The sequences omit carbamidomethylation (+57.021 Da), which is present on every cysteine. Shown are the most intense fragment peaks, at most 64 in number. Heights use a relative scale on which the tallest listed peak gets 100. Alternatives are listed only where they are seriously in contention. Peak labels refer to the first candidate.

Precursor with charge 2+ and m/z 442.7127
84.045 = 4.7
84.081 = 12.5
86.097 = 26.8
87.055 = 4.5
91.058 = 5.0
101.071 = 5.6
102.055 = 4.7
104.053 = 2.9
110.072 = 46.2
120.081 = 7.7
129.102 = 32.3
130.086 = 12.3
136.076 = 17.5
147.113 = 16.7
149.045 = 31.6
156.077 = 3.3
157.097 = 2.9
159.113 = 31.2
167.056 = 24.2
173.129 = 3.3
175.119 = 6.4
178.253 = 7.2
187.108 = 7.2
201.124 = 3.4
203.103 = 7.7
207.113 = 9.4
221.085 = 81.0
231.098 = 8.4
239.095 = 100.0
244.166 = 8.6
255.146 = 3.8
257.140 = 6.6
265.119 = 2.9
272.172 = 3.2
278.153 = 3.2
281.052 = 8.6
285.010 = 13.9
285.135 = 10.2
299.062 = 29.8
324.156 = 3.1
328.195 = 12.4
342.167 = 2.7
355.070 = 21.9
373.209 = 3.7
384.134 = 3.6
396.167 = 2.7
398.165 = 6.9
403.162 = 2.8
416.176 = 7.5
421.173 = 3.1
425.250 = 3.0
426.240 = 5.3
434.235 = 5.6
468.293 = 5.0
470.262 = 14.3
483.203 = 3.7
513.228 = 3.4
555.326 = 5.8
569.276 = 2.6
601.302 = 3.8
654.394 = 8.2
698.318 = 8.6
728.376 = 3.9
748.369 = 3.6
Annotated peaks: 147.113 y1, 278.153 y2, 569.276 y4, 698.318 y5, 187.108 b2, 129.102 y1-18, 130.086 y1-17, 159.113 a2, 84.045 immonium E-18, 84.081 immonium K-17, 101.071 immonium Q, 102.055 immonium E, 104.053 immonium M, 136.076 immonium Y
Best match: SVEYQMK, probability 35%
Neutral mass: 883.411 Da

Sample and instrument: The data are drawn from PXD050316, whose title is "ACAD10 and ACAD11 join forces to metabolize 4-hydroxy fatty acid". The origin of the sample is Homo sapiens. HA/SBP-tagged ACAD10 affinity-purified from HepG2 lysate with anti-HA or streptavidin beads; S-Trap digestion with trypsin/LysC; nano-LC reversed-phase C18 gradient; Orbitrap Fusion Lumos DDA with HCD, Orbitrap MS1/MS2; Proteome Discoverer Sequest search. Recorded for this sample: material: cell lysate affinity pull-down; extract: anti-HA pull-down. The digesting enzyme was trypsin. Instrument: Orbitrap Fusion Lumos (fragmentation by HCD).